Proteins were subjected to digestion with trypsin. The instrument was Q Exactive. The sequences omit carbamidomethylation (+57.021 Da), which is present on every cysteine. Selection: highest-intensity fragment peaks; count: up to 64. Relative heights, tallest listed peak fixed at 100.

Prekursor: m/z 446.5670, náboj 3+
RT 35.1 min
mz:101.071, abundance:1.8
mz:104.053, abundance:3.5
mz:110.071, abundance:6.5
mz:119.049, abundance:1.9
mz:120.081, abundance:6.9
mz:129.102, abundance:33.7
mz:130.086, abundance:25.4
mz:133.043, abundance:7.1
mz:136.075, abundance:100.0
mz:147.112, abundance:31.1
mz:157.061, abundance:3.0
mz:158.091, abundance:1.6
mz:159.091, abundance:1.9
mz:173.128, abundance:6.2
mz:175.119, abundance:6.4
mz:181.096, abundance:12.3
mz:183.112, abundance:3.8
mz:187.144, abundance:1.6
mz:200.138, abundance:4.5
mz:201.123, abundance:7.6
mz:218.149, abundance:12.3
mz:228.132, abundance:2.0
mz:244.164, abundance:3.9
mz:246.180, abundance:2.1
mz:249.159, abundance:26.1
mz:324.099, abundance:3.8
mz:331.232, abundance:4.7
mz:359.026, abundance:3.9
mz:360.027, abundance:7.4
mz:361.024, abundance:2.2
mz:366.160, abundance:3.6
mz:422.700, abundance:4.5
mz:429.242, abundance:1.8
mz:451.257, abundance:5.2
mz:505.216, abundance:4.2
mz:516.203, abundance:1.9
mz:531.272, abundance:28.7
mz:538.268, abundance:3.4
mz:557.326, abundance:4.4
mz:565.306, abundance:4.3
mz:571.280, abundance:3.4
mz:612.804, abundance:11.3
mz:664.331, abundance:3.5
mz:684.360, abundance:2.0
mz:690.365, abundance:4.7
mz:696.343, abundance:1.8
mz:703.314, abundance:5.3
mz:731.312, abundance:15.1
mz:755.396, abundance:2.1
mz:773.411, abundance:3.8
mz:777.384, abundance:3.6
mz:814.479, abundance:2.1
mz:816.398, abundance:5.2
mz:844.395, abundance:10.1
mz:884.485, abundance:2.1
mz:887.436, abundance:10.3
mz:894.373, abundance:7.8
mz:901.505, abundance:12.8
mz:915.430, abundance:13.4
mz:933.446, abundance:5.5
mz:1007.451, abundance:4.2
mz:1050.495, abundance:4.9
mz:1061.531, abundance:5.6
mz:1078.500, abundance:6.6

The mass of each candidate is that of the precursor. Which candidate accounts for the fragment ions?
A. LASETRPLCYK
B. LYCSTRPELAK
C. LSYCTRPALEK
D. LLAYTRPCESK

Option: B; peptide: LYCSTRPELAK.

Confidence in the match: secure, 99%
Labelled peaks:
y1-H2O 129.102
y1-NH3 130.086
immonium C(cam) 133.043
immonium Y 136.075
y1 147.112
y2-H2O 200.138
y2-NH3 201.123
y2 218.149
a2 249.159
YC internal 324.099
y3 331.232
y8²⁺ 451.257
CSTR internal 505.216
y9²⁺ 531.272
y5 557.326
y10²⁺ 612.804
y7 814.479
y8-NH3 884.485
y8 901.505
b8 1007.451
y9 1061.531